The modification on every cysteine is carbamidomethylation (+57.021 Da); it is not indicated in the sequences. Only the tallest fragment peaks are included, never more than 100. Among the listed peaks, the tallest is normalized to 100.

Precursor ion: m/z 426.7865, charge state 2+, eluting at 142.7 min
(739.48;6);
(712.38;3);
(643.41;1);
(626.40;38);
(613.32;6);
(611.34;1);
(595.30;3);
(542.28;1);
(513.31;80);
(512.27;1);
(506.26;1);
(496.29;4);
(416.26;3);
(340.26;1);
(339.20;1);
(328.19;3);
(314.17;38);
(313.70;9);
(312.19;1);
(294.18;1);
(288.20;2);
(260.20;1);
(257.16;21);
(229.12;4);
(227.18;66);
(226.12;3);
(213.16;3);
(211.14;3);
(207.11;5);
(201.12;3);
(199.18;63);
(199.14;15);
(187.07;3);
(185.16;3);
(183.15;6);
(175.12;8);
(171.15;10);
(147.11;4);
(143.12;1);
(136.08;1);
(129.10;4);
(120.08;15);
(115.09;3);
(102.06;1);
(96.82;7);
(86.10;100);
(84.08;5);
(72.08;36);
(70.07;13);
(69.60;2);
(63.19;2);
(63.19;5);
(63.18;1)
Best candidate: LLLPQIR, probability 99%
Elemental formula: C40H73N11O9
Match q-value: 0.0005
Neutral mass: 851.558 Da
What each peak is: imm. P = 70.07, imm. L/I = 86.10, y1 = 175.12, int LP-CO = 183.15, a2 = 199.18, int LP = 211.14, int PQ = 226.12, b2 = 227.18, y4(2+) = 257.16, y2 = 288.20, y5(2+) = 313.70, int LPQ = 339.20, b3 = 340.26, y3 = 416.26, y4-NH3 = 496.29, y4 = 513.31, y5 = 626.40, y6 = 739.48

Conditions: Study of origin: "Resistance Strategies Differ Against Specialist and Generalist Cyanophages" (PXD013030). Conditions of this sample: organism: Synechococcus; treatment: uninfected. Proteins were proteolysed with trypsin. The fragmentation method was HCD, and the measurements were made on Q Exactive.